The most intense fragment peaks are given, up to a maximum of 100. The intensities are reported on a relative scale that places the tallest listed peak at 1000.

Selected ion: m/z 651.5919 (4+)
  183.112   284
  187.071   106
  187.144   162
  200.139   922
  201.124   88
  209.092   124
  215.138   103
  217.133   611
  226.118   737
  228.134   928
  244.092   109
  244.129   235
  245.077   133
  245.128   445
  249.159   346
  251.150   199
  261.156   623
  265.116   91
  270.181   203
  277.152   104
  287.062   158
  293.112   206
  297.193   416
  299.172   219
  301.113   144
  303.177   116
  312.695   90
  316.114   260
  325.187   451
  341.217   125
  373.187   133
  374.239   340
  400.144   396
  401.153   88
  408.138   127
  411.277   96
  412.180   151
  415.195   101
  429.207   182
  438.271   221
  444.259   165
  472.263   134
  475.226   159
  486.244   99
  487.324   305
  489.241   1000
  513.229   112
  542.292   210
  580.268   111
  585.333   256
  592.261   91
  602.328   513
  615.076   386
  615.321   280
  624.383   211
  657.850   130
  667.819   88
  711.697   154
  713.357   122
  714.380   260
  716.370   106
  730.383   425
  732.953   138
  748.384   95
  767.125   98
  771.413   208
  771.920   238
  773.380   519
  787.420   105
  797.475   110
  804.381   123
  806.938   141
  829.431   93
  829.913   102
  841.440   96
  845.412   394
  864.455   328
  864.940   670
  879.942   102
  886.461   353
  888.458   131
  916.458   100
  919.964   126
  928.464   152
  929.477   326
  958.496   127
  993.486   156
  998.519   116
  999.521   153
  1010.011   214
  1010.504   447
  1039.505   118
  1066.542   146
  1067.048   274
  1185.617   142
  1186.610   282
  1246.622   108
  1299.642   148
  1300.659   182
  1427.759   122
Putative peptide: FPAGVLYEDAIKDGQILC[Methylthio]HLINK
ID confidence: high, 99%
PTMs: methylthio (MMTS) blocking on C18 | Monoisotopic mass: 2602.3288 Da | Error: +3.7 ppm | Intensity explained: 45% | Source protein: Transgelin (LOC103518515, A0A1S3DH29) | Observed mass: 2602.338 Da | Residues whose order the peaks leave open: F1-P2, A3-G4, E8-I11, D13-I16, N22-K23
Ions assigned: 261.156 (y2), 374.239 (y3), 487.324 (y4), 624.383 (y5), 312.695 (y5²⁺), 773.380 (y6), 886.461 (y7), 1299.642 (y11), 1427.759 (y12), 714.380 (y12²⁺), 928.464 (y16²⁺), 1010.011 (y17²⁺), 1066.542 (y18²⁺), 245.128 (b2), 373.187 (b4), 585.333 (b6), 244.129 (y2-NH3), 919.964 (y16-NH3²⁺), 730.383 (b7-H2O), 217.133 (a2), 226.118 (internal PAG), 228.134 (internal AGV), 270.181 (internal GVL), 299.172 (internal GQI), 301.113 (internal DGQ), 316.114 (internal EDA), 325.187 (internal PAGV), 341.217 (internal LIN), 400.144 (internal LC[Methylthio]H), 408.138 (internal YED), 429.207 (internal KDGQ), 438.271 (internal PAGVL), 513.229 (internal ILC[Methylthio]H), 1010.504 (y17²⁺+i), 1067.048 (y18²⁺+i)

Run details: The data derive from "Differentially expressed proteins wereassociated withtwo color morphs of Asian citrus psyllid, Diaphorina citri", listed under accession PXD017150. The specimen is from Diaphorina citri. Digestion of the proteins employed trypsin. MS used: Q Exactive.